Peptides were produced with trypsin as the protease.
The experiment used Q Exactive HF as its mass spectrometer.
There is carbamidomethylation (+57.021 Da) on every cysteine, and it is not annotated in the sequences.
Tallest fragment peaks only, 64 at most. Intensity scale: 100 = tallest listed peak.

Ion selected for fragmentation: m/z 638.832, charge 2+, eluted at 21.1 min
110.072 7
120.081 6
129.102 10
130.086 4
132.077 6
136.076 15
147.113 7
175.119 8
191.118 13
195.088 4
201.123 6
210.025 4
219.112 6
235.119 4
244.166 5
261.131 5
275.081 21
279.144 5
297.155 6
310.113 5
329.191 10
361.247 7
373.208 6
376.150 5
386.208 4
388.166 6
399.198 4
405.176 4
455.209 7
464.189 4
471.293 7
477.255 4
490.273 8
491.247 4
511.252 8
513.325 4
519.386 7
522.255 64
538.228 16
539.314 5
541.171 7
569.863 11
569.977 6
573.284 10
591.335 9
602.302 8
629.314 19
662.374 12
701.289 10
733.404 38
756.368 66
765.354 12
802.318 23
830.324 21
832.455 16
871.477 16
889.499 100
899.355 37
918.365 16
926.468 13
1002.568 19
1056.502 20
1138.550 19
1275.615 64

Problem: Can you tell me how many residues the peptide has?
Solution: The peptide is 12 residues long.

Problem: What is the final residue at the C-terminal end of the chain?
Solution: Lysine, K.

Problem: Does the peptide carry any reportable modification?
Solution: None to report.

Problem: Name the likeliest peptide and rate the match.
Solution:
#1 NCIGVAATETLK (0.99)

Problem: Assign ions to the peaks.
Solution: 147.113 is y1 +K; 361.247 is y3 +TL; 591.335 is y5 +TE; 662.374 is y6 +A; 733.404 is y7 +A; 889.499 is y9 +GV; 275.081 is b2 +NC; 388.166 is b3 +I; 129.102 is y1-H2O; 130.086 is y1-NH3
Another precursor seems to contribute: AFEGIPHPYDK, charge 2, m/z 637.31; its peaks: 219.112 is b2; 405.176 is b4; 522.255 is y4; 756.368 is y6; 926.468 is y8